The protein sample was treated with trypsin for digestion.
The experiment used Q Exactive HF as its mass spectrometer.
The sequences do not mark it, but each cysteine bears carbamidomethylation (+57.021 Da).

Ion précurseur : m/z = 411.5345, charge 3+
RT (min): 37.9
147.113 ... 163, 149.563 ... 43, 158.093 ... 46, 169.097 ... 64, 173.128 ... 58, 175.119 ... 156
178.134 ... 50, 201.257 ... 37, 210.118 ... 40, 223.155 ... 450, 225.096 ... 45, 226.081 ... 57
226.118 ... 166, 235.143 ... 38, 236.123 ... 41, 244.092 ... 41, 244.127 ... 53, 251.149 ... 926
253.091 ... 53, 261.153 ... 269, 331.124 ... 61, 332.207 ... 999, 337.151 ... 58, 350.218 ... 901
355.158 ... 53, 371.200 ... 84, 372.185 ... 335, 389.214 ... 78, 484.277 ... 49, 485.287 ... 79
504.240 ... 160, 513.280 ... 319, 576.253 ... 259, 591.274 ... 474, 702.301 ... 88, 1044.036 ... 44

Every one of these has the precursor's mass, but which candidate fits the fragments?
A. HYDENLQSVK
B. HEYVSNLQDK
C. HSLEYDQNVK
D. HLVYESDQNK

D = HLVYESDQNK. Matching b and y ions: 1 for A, 1 for B, 2 for C and 8 for D.

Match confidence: 99%
Matched peaks: 332.21 [b3-H2O+]; 251.15 [b2+]; 350.22 [b3+]; 591.27 [y5+]; 223.16 [a2+]; 372.19 [y3-NH3+]; 513.28 [b4+]; 261.15 [y2+]; 147.11 [y1+]; 504.24 [y4+]; 702.30 [y6-H2O+]; 485.29 [a4+]; 389.21 [y3+]; 331.12 [int SDQ]; 244.13 [y2-NH3+]; 244.09 [int DQ]